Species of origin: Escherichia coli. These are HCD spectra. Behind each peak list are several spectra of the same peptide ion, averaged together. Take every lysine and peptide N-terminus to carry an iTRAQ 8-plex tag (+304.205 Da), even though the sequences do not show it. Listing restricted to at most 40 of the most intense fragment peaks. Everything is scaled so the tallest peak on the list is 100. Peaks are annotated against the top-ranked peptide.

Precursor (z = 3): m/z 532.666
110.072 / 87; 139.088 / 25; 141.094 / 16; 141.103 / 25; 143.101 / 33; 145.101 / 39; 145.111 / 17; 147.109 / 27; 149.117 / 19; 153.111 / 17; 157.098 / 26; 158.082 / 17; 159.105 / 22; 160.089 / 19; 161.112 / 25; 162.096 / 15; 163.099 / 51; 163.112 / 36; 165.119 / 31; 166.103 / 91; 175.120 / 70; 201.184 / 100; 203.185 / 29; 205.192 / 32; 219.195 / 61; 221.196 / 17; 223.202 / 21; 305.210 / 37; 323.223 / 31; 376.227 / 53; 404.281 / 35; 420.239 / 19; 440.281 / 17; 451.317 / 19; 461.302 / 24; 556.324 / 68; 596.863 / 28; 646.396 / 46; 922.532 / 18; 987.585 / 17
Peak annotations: y1 +R 175.120; y3(2+) +GV 166.103; y6 +PAG 556.324; y9(2+) +GFK 596.863; b1 +V 404.281; b2 +G 461.302; tag ion 305.210
Match: VGFKPAGGVR [secure]
Mods: only the fixed ones
Elemental formula: C59[13C]14H122N20[15N]2O17
Calculated monoisotopic mass: 1594.9769 Da
From protein: Deoxyribose-phosphate aldolase (deoC, P0A6L0)
Position in protein: 198-207
Organism: Escherichia coli